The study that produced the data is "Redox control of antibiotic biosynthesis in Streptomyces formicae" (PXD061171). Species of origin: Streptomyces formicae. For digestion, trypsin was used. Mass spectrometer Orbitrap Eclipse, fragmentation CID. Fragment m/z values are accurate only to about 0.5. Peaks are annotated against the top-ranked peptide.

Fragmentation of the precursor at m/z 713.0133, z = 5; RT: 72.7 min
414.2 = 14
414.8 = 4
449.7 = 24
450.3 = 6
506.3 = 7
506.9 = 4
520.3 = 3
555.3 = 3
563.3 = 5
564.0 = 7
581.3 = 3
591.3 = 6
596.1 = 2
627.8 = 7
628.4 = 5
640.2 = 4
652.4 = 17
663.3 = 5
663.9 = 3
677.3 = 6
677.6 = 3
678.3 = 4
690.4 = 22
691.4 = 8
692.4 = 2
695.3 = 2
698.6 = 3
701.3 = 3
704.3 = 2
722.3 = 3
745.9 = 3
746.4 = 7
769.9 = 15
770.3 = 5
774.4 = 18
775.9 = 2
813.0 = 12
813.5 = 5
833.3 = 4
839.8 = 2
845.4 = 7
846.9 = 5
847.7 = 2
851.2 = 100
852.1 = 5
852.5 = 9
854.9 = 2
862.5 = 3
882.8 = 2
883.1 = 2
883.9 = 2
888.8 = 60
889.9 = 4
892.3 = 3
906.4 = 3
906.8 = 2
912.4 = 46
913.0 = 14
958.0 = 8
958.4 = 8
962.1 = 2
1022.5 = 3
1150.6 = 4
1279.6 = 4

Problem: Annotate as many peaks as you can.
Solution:
- b5^2, 414.2
- b6^2, 449.7
- b2, 520.3
- b3, 591.3
- y3, 677.3
- b4, 690.4
- b4 isotope, 691.4
- y16^3, 813.0
- y17^3, 851.2
- y18^3, 888.8
- y19^3, 912.4

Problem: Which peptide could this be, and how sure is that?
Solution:
1. (tmtpro)-NTAVHALNEAVGFRPETVIQK(tmtpro)PEK(tmtpro) 0.99

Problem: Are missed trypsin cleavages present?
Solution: No site was missed.

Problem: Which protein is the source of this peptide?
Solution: Lysine N-acyltransferase MbtK (KY5_2923, A0A291Q888), residues 144 to 167.